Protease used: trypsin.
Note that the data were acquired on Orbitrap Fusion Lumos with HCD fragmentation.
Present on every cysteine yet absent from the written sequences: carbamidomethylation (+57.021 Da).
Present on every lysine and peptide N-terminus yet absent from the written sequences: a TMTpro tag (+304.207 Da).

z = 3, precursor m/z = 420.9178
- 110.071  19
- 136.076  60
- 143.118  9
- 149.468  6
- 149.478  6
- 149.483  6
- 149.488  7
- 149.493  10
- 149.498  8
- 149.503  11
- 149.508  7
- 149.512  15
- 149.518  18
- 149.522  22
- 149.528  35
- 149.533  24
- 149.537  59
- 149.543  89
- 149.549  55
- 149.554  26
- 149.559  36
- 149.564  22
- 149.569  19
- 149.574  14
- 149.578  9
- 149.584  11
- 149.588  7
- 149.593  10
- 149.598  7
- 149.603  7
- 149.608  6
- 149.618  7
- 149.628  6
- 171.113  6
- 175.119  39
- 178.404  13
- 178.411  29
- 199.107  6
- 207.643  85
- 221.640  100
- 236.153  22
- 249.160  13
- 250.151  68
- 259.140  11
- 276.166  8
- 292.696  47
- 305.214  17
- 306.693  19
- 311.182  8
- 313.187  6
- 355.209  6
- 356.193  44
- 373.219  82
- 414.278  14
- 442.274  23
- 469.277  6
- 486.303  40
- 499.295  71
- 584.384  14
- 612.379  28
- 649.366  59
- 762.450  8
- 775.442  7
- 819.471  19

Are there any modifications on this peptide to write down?
No, none to report.

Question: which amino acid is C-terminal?
Residue: arginine (R).

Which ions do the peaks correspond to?
175.119 y1 +R, 276.166 y2 +T, 373.219 y3 +P, 486.303 y4 +L, 649.366 y5 +Y, 762.450 y6 +L, 819.471 y7 +G, 442.274 b1 +H, 221.640 b1^2, 499.295 b2 +G, 250.151 b2^2, 612.379 b3 +L, 306.693 b3^2, 775.442 b4 +Y, 259.140 y2-NH3, 355.209 y3-H2O, 356.193 y3-NH3, 469.277 y4-NH3, 414.278 a1, 584.384 a3, 143.118 internal-GL-CO, 171.113 internal-GL, 199.107 internal-PT, 110.071 imm. H, 136.076 imm. Y, 305.214 cleaved tag

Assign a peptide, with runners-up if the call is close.
HGLYLPTR (prob. 0.99)

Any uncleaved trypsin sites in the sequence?
Zero.

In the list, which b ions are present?
b1, b2, b3 and b4.

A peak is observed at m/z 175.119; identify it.
m/z 175.119 is assigned as y1, that is, the last residue (R), charge 1+.